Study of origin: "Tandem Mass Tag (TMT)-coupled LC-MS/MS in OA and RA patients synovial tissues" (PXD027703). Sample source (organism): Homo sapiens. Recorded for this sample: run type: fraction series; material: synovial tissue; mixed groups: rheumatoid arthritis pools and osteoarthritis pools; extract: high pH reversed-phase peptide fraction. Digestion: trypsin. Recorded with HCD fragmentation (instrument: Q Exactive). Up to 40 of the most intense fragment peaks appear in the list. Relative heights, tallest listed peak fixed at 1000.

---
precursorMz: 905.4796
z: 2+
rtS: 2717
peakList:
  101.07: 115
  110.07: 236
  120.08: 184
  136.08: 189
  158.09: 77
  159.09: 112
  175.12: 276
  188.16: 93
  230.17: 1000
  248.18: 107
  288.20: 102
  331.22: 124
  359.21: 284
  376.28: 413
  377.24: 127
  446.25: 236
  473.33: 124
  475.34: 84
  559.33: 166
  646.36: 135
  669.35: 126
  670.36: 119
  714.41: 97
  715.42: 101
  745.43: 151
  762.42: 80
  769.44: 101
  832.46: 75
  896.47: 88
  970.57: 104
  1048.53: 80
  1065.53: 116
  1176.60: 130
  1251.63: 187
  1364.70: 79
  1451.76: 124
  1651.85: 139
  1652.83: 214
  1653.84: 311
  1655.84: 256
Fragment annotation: 175.12 is y1; 762.42 is y6; 1065.53 is y9; 1251.63 is y11; 1364.70 is y12; 1451.76 is y13; 359.21 is b1; 446.25 is b2; 559.33 is b3; 646.36 is b4; 745.43 is b5; 832.46 is b6; 1048.53 is b8; 1176.60 is b9; 158.09 is y1-NH3; 331.22 is a1; 896.47 is prec-H2O²⁺; 101.07 is imm Q; 120.08 is imm F; 230.17 is whole tag
Peptide call: (tmt)-ESISVSSEQLAQFR, confident
PTMs: a TMT 6/10/11-plex tag on the N-terminus
Mass error: -1.4 ppm
Share of listed intensity explained: 54%
Bond coverage: 9 of 13
Protein: Carbonic anhydrase 1 (CA1, P00915)
Position in protein: 215-228
Taxon: Homo sapiens
Neutral mass: 1808.945 Da